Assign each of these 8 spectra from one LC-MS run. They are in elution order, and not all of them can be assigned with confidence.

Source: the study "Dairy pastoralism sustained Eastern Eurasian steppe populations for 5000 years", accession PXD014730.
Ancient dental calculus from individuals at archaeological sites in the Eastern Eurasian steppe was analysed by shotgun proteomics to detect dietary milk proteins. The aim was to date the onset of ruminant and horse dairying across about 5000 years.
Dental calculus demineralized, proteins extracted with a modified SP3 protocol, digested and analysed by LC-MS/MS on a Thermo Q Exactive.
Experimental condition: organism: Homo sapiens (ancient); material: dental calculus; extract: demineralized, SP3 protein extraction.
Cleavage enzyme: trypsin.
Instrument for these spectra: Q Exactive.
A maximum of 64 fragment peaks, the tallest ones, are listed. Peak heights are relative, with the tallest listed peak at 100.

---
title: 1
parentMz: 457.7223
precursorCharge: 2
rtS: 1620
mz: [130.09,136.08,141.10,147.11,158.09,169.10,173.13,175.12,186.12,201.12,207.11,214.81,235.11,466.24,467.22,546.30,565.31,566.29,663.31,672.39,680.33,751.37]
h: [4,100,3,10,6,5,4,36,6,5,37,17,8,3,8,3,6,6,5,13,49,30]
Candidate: YANVYQ[Deamidated]R
Estimated probability: 85%
Other contenders: YAN[Deamidated]VYQR, 10%
Same sequence; the site is what is uncertain.
Peak labels, taking the likeliest candidate:
Y immonium 136.08
y1-NH3 158.09
y1 175.12
a2 207.11
b2 235.11
y3 467.22
y4 566.29
y5-NH3 663.31
y5 680.33
y6 751.37

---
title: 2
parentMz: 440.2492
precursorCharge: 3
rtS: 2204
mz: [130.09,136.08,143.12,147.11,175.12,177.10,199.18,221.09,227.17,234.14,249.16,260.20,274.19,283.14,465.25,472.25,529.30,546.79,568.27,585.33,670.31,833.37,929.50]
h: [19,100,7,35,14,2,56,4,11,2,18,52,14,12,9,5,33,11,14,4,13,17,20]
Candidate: ILYGGSAKPGN[Deamidated]IK
Estimated probability: 75%
Other contenders: -
Peak labels:
y1-NH3 130.09
Y immonium 136.08
y1 147.11
a2 199.18
int YG 221.09
b2 227.17
y2 260.20
y10 2+ 465.25
y5 529.30
y11 2+ 546.79
y10 929.50

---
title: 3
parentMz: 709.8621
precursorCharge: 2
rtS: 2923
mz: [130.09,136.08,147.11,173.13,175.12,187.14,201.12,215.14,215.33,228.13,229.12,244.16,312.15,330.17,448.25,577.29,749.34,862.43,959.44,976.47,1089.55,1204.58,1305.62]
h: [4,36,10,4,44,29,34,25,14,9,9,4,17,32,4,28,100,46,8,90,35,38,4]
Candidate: LDTINPGQ[Deamidated]WFAR
Estimated probability: 90%
Other contenders: -
Peak labels:
y1 175.12
int TI-CO 187.14
a2 201.12
int TI 215.14
int IN 228.13
b2 229.12
b3-H2O 312.15
b3 330.17
y7 862.43
y8-NH3 959.44
y8 976.47
y9 1089.55
y11 1305.62

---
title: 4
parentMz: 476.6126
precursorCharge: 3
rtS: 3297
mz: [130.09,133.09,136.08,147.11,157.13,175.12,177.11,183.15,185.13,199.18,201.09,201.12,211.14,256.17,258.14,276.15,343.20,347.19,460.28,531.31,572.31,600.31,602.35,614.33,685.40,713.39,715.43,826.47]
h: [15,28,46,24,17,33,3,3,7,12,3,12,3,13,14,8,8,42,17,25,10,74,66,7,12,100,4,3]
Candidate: VNRTELIAAIAEK
Estimated probability: 99%
Other contenders: -
Peak labels:
y1-NH3 130.09
y1 147.11
int IA-CO 157.13
int IA 185.13
int AE 201.09
int IAA 256.17
y2-H2O 258.14
y2 276.15
y3 347.19
y4 460.28
y5 531.31
a5 572.31
b5 600.31
y6 602.35
a6 685.40
b6 713.39
y7 715.43
b7 826.47

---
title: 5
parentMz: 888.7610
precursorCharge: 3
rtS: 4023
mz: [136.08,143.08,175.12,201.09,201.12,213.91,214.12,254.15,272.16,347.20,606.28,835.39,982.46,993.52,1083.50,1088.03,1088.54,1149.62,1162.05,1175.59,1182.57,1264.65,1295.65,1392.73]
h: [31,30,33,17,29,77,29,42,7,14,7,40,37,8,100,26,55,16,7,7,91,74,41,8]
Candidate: AAAEM[Oxidation]GEQLDATYLVTFTQSGDTAR at M+2
Estimated probability: 90%
Other contenders: -
Peak labels:
Y immonium 136.08
b2 143.08
y1 175.12
int AE 201.09
int VT 201.12
b3 214.12
y3 347.20
y6 606.28
y8 835.39
y9 982.46
y10 1083.50
y11 1182.57
y12 1295.65

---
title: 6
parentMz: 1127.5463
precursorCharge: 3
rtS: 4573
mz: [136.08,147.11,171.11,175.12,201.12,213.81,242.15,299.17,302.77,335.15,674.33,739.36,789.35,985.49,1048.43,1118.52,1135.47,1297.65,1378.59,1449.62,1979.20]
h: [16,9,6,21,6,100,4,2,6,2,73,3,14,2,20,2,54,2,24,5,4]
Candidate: EKVEAEALDIAQGIQFTSAGSVSGSDDPEIC[Carbamidomethyl]R at M+1
Estimated probability: 90%
Other contenders: -
Peak labels:
int GI 171.11
y1 175.12
int IQ 242.15
int QGI 299.17
y2 335.15
y5 674.33
b7-H2O 739.36
y6 789.35
b9 985.49
y9 1048.43
y10 1135.47
y13 1378.59
y14 1449.62

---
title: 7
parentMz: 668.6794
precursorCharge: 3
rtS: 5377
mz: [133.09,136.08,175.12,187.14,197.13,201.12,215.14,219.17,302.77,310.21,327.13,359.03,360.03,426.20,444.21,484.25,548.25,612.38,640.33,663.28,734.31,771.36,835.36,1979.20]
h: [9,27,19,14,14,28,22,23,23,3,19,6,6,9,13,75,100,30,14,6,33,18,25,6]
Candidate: AGDTVITIIGNLTADPEM[Oxidation]R at M+1
Estimated probability: 65%
Other contenders: AGDTVITIIGNLTADP[Oxidation]EMR at M+1, 25%
Same sequence; the site is what is uncertain.
Peak labels, taking the likeliest candidate:
y1 175.12
int IT-CO 187.14
int IT-H2O 197.13
int TV 201.12
int IT 215.14
b4-H2O 327.13
b5-H2O 426.20
b5 444.21
y4-CH4SO 484.25
y4 548.25
b7-H2O 640.33
y5 663.28
y6 734.31
y7-CH4SO 771.36
y7 835.36

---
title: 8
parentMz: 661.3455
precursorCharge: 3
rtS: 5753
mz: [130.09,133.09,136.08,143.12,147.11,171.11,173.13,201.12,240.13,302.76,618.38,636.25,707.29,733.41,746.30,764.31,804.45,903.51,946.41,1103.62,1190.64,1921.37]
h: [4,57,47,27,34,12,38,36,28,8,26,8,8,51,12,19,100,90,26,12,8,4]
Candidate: TM[Oxidation]GC[Carbamidomethyl]GIAGLSIVADSLSAIK at M+2
Estimated probability: 90%
Other contenders: -
Peak labels:
y1-NH3 130.09
int GI-CO 143.12
y1 147.11
int GI 171.11
y4-NH3 2+ 201.12
y6 618.38
b6 636.25
b7 707.29
y7 733.41
b8-H2O 746.30
b8 764.31
y8 804.45
y9 903.51
b10-H2O 946.41
y11 1103.62